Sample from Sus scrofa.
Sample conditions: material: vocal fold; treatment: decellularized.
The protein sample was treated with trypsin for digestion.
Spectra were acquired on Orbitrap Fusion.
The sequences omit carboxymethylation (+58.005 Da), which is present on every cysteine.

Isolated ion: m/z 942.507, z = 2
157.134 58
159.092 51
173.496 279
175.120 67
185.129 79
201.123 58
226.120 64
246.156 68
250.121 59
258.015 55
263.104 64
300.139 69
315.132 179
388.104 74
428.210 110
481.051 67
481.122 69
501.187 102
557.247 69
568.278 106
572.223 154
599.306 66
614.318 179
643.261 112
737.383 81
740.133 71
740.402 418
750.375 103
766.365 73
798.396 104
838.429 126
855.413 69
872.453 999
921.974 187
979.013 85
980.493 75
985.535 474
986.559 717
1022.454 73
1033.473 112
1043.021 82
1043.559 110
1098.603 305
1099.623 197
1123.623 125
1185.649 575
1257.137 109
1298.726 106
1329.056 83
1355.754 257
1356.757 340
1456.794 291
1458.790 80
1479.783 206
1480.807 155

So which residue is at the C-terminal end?
It is arginine (R).

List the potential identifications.
ADQLTGLSLLPLSEEAAR, probability 0.99

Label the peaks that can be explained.
* 175.120 = y1
* 246.156 = y2
* 872.453 = y8
* 985.535 = y9
* 1098.603 = y10
* 1185.649 = y11
* 1298.726 = y12
* 1355.754 = y13
* 1456.794 = y14
* 315.132 = b3
* 428.210 = b4
* 855.413 = y8-NH3
* 568.278 = b6-H2O
* 1356.757 = y13 13C

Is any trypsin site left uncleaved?
No, none.

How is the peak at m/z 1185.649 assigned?
Identity of m/z 1185.649: y11 - the last 11 residues (SLLPLSEEAAR), charge 1+.

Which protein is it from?
Plectin (A0A8D0NHE9), residues 3960 to 3977 (shared; other genes: 27).